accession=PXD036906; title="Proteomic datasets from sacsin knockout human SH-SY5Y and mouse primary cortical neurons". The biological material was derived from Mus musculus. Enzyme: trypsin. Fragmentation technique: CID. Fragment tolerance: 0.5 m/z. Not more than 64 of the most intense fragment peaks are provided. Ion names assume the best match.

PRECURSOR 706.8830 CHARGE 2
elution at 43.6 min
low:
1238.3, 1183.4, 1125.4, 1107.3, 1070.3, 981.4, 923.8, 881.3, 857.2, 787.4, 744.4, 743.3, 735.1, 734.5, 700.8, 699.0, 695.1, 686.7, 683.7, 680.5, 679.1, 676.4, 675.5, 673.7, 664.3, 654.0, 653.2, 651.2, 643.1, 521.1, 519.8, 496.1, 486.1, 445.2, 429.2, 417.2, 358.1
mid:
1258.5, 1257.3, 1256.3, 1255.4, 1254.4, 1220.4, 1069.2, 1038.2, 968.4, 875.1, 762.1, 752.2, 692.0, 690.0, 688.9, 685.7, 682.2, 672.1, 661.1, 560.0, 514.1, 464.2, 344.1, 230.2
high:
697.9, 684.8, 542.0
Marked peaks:
y5	651.2
y6 +T	752.2
y7 +E	881.3
y8 +S	968.4
y9 +T	1069.2
b1 +[TMT6plex]-N	344.1
b2 +T	445.2
b4 +SE	661.1
b5 +T	762.1
b6 +L	875.1
b7 +Y	1038.2
b8 +S	1125.4
b9 +L	1238.3
y3-NH3	358.1
y4-NH3	521.1
y6-NH3	735.1
b3-H2O	514.1
b4-H2O	643.1
b6-H2O	857.2
b8-H2O	1107.3
b9-H2O	1220.4
a2	417.2
precursor-H2O 2+	697.9
y9 13C	1070.3
Best hit: [TMT6plex]-NTSETLYSLR
Match confidence: 99%
PTMs: a TMT 6/10/11-plex tag on the N-terminus
Chemical formula: C58[13C]4H102N15[15N]O21
Monoisotopic mass: 1411.7510 Da
Error: +0.3 ppm
Intensity explained: 42%
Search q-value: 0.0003
Protein's organism: Mus musculus
Observed mass: 1411.751 Da
Order not shown by the fragments: none